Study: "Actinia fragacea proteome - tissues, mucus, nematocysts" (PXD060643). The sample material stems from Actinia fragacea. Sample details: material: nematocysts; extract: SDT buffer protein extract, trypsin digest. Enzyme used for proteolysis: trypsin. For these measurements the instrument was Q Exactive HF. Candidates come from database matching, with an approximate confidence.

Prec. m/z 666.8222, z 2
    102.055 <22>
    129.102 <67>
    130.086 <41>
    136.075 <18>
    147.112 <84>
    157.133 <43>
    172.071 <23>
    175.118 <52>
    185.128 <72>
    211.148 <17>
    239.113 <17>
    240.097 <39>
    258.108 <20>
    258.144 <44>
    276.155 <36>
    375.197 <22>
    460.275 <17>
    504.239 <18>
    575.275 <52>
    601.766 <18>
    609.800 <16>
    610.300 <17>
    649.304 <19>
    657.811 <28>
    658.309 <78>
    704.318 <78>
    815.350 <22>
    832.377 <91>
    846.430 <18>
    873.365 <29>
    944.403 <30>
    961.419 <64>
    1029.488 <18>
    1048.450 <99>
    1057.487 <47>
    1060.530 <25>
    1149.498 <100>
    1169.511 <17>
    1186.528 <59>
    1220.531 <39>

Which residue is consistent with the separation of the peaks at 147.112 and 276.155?
The difference is 129.043, which corresponds to glutamate (E), residue mass 129.043.

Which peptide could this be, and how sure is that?
NGTDVDRDALEK
How sure: 99%

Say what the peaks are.
102.055 [immonium E], 129.102 [y(1)-H2O], 130.086 [y(1)-NH3], 147.112 [y(1)], 172.071 [b(2)], 258.144 [y(2)-H2O], 276.155 [y(2)], 460.275 [y(4)], 609.800 [y(11) 2+], 610.300 [y(11) 2+ 13C], 657.811 [precursor-H2O 2+], 658.309 [precursor-NH3 2+], 846.430 [y(7)], 873.365 [b(8)], 944.403 [b(9)], 1029.488 [a(10)], 1057.487 [b(10)], 1060.530 [y(9)], 1169.511 [b(11)-NH3], 1186.528 [b(11)]

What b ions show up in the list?
b2, b8, b9, b10 and b11.

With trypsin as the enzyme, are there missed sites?
1 missed, following R7.